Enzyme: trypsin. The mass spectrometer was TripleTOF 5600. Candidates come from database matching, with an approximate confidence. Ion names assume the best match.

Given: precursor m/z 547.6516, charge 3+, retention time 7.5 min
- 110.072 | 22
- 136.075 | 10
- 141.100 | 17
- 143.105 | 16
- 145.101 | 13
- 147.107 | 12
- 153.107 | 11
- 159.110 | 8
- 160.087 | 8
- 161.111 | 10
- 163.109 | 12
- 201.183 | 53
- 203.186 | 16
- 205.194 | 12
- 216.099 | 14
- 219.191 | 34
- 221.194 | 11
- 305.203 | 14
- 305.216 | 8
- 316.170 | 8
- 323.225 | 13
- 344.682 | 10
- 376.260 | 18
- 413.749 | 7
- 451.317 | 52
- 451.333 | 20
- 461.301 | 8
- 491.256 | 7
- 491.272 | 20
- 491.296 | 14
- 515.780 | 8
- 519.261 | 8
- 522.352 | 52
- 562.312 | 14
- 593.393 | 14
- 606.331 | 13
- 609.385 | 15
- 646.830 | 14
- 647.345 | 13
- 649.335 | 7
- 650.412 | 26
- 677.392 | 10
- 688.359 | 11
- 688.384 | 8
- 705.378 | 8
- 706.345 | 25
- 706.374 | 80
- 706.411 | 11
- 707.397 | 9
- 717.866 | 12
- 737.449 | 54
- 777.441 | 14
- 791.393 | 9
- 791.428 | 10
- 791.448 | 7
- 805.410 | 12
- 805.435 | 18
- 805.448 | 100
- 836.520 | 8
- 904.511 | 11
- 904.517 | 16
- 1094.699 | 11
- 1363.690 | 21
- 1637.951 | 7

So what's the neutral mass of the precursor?
From (m/z − 1.00728) × 3 we get 1639.933 Da.

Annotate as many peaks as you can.
451.317 is y_1 +K(itraq8); 522.352 is y_2 +A; 609.385 is y_3 +S; 737.449 is y_5 +GA; 606.331 is b_3 +(itraq8)-ETA; 791.428 is b_5 +AN; 904.511 is b_6 +I

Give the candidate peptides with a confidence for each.
1. (itraq8)-ETAANIGASAK(itraq8) (0.99)

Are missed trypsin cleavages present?
None were missed.

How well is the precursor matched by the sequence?
Computed m/z 547.6524, giving -1.5 ppm error.

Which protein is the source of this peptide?
18 kDa seed maturation protein (LEA4, A0A1L5JJI0), residues 13 to 23; it is shared, with other genes numbering 1.